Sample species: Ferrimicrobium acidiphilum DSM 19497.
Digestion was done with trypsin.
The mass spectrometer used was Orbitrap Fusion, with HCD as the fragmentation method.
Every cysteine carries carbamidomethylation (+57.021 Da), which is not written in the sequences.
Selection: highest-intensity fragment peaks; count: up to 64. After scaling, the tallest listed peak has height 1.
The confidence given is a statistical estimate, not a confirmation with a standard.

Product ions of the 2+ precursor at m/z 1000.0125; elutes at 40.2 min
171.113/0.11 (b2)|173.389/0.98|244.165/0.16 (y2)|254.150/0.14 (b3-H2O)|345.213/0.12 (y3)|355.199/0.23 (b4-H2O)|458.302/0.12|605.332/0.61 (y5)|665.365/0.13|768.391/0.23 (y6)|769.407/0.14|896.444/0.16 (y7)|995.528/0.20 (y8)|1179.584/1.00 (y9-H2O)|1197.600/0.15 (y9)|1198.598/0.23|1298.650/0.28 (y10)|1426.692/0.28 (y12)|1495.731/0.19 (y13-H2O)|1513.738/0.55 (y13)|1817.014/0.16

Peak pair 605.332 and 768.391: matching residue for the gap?
The two peaks differ by 163.059; this matches tyrosine (Y), residue mass 163.063.

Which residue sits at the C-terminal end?
Lysine [K].

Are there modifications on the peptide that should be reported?
Yes. To report: oxidation on W10.

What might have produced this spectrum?
#1 GLTTLSGATW[+15.9949]VQYPYTPK	fairly high, 90%

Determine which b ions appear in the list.
b2.

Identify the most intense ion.
For m/z 1179.584, the assignment is y9-H2O: the last 9 residues (WVQYPYTPK), charge 1+ after loss of water.